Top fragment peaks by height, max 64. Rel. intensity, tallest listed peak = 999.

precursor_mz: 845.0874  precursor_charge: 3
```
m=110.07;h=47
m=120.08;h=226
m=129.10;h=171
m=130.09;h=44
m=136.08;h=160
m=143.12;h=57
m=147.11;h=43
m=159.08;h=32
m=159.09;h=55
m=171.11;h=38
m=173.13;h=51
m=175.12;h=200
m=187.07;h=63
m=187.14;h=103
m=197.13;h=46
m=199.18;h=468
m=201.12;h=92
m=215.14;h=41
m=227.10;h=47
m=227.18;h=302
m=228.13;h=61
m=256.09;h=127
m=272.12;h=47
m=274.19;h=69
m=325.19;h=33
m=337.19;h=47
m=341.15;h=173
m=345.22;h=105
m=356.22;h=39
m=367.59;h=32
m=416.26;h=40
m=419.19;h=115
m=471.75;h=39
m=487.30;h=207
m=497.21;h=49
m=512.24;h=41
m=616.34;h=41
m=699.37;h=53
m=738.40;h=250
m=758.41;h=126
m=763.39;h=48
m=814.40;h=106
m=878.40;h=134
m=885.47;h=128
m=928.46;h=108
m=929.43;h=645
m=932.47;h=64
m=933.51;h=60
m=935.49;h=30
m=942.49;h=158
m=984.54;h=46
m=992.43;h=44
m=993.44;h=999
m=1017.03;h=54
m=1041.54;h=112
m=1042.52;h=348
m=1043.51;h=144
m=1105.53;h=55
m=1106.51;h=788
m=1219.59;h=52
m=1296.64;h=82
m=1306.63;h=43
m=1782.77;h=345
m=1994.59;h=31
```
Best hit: IIEEGPVFGVDASIIN[Deamidated]DM[Oxidation]EAAAVR (confident, 99%)
Theoretical neutral mass: 2532.2418 Da | Mass error: -0.6 ppm | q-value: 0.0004 | Organism: Trypanosoma brucei | Neutral mass: 2532.240 Da | Residues the ladder does not order: E4-V7, D11-A12
What each peak is: imm. F = 120.08, int. AV-CO = 143.12, int. AS = 159.08, int. AV = 171.11, int. SI-CO = 173.13, y1 = 175.12, int. EG = 187.07, int. PV = 197.13, a2 = 199.18, int. SI = 201.12, b2 = 227.18, int. GVD = 272.12, y2 = 274.19, y3 = 345.22, b3 = 356.22, y4 = 416.26, int. FGVD = 419.19, y5 = 487.30, y9++ = 497.21, y6 = 616.34, b7 = 738.40, y7 = 763.39, y8 = 878.40, b8 = 885.47, y9-CH4SO = 929.43, b9 = 942.49, y9 = 993.44, b10 = 1041.54, y10-CH4SO = 1042.52, y10 = 1106.51, y11 = 1219.59, b13-H2O = 1296.64, y12 = 1306.63

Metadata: Sample species: Trypanosoma brucei. Conditions of this sample: material: cells; time: bloodstream form. Cleaved with trypsin. Spectrometer: Q Exactive. Fragments with a clear isotope pattern were recalculated as singly charged ions.